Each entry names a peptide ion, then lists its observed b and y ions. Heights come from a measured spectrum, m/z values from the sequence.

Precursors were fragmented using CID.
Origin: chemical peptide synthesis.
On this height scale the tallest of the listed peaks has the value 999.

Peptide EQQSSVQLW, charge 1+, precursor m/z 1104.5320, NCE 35
446.240 / 50 [y3]
473.199 / 40 [b4]
545.308 / 20 [y4]
560.231 / 30 [b5]
632.340 / 20 [y5]
659.299 / 190 [b6]
719.372 / 30 [y6]
787.358 / 160 [b7]
847.431 / 50 [y7]
900.442 / 999 [b8]

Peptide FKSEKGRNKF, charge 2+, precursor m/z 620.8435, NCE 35
276.171 / 60 [b2]
294.181 / 20 [y2]
363.203 / 40 [b3]
375.224 / 20 [y6++]
408.224 / 20 [y3]
474.257 / 40 [b8++]
483.262 / 90 [y8++]
538.304 / 999 [b9++]
547.309 / 200 [y9++]
749.442 / 90 [y6]
878.484 / 100 [y7]
947.506 / 60 [b8]
965.516 / 200 [y8]

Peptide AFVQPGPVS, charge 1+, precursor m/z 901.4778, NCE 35
302.171 / 40 [y3]
359.193 / 10 [y4]
456.245 / 999 [y5]
543.293 / 10 [b5]
584.304 / 100 [y6]
600.314 / 40 [b6]
683.372 / 20 [y7]
796.435 / 230 [b8]

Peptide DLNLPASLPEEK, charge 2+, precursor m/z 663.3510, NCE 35
229.118 / 20 [b2]
343.161 / 230 [b3]
435.732 / 20 [y8++]
456.245 / 330 [b4]
502.251 / 220 [y4]
549.295 / 50 [y10++]
615.335 / 30 [y5]
624.335 / 20 [b6]
702.367 / 30 [y6]
711.367 / 10 [b7]
773.404 / 20 [y7]
824.451 / 130 [b8]
870.457 / 999 [y8]
983.541 / 40 [y9]
1097.584 / 30 [y10]

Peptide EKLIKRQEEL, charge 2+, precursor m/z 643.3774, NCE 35
258.145 / 55 [b2]
371.229 / 259 [b3]
384.758 / 55 [b6++]
448.787 / 37 [b7++]
484.313 / 185 [b4]
513.309 / 240 [b8++]
514.809 / 407 [y8++]
577.830 / 999 [b9++]
578.856 / 629 [y9++]
612.408 / 462 [b5]
674.347 / 314 [y5]
768.509 / 92 [b6]
802.442 / 500 [y6]
915.526 / 333 [y7]
1025.610 / 55 [b8]
1028.610 / 278 [y8]
1156.705 / 55 [y9]

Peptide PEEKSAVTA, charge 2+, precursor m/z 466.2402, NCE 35
191.103 / 158 [y2]
227.103 / 105 [b2]
321.658 / 210 [b6++]
353.193 / 53 [y7++]
356.145 / 105 [b3]
361.208 / 210 [y4]
421.716 / 368 [b8++]
448.240 / 421 [y5]
484.240 / 210 [b4]
571.272 / 53 [b5]
642.309 / 999 [b6]
705.378 / 210 [y7]
741.378 / 368 [b7]

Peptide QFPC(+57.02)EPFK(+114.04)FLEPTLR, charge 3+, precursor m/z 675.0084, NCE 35
243.655 / 30 [y4++]
276.134 / 50 [b2]
389.251 / 20 [y3]
438.253 / 10 [y7++]
486.303 / 559 [y4]
559.322 / 150 [y8++]
574.763 / 20 [b8++]
615.346 / 460 [y5]
632.856 / 140 [y9++]
648.298 / 20 [b9++]
662.260 / 40 [b5]
681.382 / 140 [y10++]
704.840 / 30 [b10++]
728.430 / 240 [y6]
745.904 / 30 [y11++]
769.361 / 20 [b11++]
817.887 / 10 [b12++]
825.919 / 30 [y12++]
874.445 / 999 [y13++]
875.499 / 549 [y7]
906.381 / 50 [b7]
1117.636 / 10 [y8]